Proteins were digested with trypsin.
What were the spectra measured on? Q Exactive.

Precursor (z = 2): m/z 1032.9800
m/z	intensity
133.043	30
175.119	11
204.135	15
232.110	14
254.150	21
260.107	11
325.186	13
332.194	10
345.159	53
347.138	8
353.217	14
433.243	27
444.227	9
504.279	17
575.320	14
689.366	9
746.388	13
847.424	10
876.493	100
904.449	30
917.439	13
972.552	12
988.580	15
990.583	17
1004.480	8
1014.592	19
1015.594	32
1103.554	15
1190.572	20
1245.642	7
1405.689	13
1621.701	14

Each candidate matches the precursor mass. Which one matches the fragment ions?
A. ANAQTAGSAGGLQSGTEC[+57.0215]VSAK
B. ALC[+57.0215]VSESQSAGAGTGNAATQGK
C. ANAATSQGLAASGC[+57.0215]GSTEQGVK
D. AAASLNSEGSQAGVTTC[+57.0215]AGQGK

Best fit: B
Count the b and y ions that match: 0 for A, 14 for B, 0 for C and 2 for D.

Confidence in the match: confident, 99%
Assigned peaks: 204.135 = y2, 332.194 = y3, 433.243 = y4, 504.279 = y5, 575.320 = y6, 689.366 = y7, 746.388 = y8, 847.424 = y9, 904.449 = y10, 1103.554 = y13, 1190.572 = y14, 1405.689 = y16, 345.159 = b3, 444.227 = b4, 232.110 = int. C[+57.0215]V-CO, 260.107 = int. C[+57.0215]V, 347.138 = int. C[+57.0215]VS, 133.043 = imm. C(cam)